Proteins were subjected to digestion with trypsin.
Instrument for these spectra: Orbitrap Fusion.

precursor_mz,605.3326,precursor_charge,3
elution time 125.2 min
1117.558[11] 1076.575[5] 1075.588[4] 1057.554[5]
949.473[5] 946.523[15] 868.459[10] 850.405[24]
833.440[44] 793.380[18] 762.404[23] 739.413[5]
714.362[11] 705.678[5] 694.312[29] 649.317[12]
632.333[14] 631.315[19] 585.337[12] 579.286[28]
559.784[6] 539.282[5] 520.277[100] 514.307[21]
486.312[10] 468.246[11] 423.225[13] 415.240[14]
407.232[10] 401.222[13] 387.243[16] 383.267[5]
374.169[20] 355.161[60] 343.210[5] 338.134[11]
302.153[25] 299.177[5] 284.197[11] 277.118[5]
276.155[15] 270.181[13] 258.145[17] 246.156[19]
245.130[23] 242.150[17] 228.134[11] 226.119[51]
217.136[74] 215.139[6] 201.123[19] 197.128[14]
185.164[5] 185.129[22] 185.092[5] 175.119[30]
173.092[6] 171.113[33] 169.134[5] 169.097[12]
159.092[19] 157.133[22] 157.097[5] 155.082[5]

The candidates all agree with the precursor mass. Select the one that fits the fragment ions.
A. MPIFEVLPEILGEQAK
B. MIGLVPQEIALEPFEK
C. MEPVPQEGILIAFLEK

B.

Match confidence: 99%
Assignments:
y2: 276.16
y3: 423.23
y4: 520.28
y5: 649.32
y6: 762.40
y7: 833.44
y8: 946.52
b2: 245.13
b3: 302.15
b4: 415.24
b5: 514.31
b7: 739.41
b8: 868.46
y2-H2O: 258.15
y5-H2O: 631.32
y9-H2O: 1057.55
a2: 217.14
a4: 387.24
a5: 486.31
internal GLV: 270.18
internal IGL: 284.20
internal PQE: 355.16
internal EPF: 374.17
internal IGLV: 383.27
internal PQEI: 468.25
internal PQEIA: 539.28